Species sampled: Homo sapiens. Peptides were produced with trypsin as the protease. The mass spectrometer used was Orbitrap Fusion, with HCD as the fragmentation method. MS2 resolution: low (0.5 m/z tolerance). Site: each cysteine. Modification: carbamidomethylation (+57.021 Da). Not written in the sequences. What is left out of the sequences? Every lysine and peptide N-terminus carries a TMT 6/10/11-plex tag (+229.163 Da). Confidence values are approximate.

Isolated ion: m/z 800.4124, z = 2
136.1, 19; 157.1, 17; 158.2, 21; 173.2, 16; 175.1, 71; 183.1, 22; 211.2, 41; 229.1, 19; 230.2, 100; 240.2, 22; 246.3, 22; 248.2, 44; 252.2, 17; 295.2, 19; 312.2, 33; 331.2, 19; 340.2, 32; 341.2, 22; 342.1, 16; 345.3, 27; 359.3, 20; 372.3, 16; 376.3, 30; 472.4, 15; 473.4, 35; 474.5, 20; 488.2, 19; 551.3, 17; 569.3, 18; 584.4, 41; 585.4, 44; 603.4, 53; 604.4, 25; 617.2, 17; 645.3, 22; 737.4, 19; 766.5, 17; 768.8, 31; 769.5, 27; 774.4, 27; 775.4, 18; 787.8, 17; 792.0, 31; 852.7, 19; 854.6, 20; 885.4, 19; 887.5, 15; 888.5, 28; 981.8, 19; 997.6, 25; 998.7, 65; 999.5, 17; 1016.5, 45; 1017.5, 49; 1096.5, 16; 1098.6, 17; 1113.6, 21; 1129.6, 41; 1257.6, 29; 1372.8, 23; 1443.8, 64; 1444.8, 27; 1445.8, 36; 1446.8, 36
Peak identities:
175.1	y1 +R
246.3	y2 +A
345.3	y3 +V
584.4	y6 +PAA
997.6	y11
359.3	b1 +E
488.2	b2 +E
603.4	b3 +D
774.4	b6 +GGG
887.5	b7 +L
1016.5	b8 +E
1113.6	b9 +P
157.1	y1-H2O
158.2	y1-NH3
229.1	y2-NH3
331.2	a1
604.4	b3 13C
Suggested sequence: EEDGGGLEPAAVAR
Estimated confidence: almost certain
Other possibilities: none close
PTMs: only the fixed ones | Chemical formula: C64[13C]4H111N18[15N]O25 | Calculated mass: 1598.8103 Da | Share of listed intensity explained: 27% | Cleavages seen: 10 of 13 | Precursor neutral mass: 1598.810 Da | Stretches of unproven order: none